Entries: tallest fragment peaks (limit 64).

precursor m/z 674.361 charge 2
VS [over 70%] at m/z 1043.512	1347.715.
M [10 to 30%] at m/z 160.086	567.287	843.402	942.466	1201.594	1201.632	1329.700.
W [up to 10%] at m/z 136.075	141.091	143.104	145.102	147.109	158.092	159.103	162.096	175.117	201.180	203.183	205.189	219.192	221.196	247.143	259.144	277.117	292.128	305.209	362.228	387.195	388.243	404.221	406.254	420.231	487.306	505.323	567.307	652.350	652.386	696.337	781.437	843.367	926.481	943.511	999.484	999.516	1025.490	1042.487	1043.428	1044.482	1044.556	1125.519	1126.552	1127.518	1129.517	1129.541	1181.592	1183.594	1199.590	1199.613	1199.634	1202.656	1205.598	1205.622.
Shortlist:
#1 [iTRAQ8plex]-TVFEYQTR | almost certain
Molecular formula: C54[13C]7H94N15[15N]O18
Calculated monoisotopic mass: 1346.7137 Da
Backbone bonds with an ion: 6 of 7
Protein's organism: Mus musculus
Measured neutral mass: 1346.707 Da
Annotated peaks: 175.117 y1 +R; 404.221 y3 +QT; 567.287 y4 +Y; 696.337 y5 +E; 843.402 y6 +F; 942.466 y7 +V; 406.254 b1 +[iTRAQ8plex]-T; 505.323 b2 +V; 652.386 b3 +F; 781.437 b4 +E; 158.092 y1-17; 259.144 y2-17; 387.195 y3-17; 487.306 b2-18; 926.481 b5-18; 1347.715 precursor; 136.075 imm(Y); 305.209 intact tag

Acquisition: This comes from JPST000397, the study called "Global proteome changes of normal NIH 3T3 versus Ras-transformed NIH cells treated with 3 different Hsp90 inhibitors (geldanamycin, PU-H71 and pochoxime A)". Organism(s): Mus musculus. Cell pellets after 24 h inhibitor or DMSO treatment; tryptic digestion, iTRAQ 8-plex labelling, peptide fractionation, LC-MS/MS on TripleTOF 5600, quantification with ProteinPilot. Conditions of this sample: material: cultured fibroblast cells; time: 24 h treatment; medium: DMEM with 10% fetal bovine serum; mixed in run: normal NIH-3T3 and Ras-transformed NIH-3T3 cells treated with vehicle (DMSO), geldanamycin, PU-H71 or pochoxime A. Digestion: trypsin. The instrument in this experiment was TripleTOF 5600.